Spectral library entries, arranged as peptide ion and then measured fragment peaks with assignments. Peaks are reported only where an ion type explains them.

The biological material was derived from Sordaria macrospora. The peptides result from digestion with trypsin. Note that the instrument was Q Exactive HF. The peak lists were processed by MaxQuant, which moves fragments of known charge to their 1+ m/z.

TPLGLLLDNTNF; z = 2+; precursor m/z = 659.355
```text
120.081: 100 [imm F]
166.087: 24 [y1+]
171.114: 9 [a2+]
198.088: 5 [internal NT-H2O]
199.109: 5 [b2+]
216.098: 6 [internal NT]
230.076: 4 [internal DN]
263.103: 10 [y2-NH3+]
268.168: 3 [internal PLG]
280.129: 5 [y2+]
284.198: 5 [a3+]
312.192: 3 [b3+]
331.126: 3 [internal DNT]
381.250: 3 [internal PLGL]
454.305: 5 [a5+]
482.297: 4 [b5+]
577.374: 3 [b6-H2O+]
595.383: 10 [b6+]
```
Confidence: 0.99

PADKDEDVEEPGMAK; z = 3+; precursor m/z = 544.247
```text
127.087: 3 [internal PG-CO]
129.103: 66 [y1-H2O+]
130.086: 24 [y1-NH3+]
141.103: 31 [a2+]
147.113: 30 [y1+]
155.082: 18 [internal PG]
169.097: 16 [b2+]
200.140: 4 [y2-H2O+]
201.125: 9 [y2-NH3+]
218.150: 25 [y2+]
284.126: 13 [b3+]
286.123: 25 [internal PGM]
349.193: 6 [y3+]
386.164: 3 [b7++]
406.209: 12 [y4+]
503.266: 100 [y5+]
614.296: 13 [y6-H2O+]
632.312: 6 [y6+]
656.281: 4 [b6+]
743.342: 4 [y7-H2O+]
761.348: 21 [y7+]
771.317: 16 [b7+]
870.382: 4 [b8+]
```
Confidence: 0.99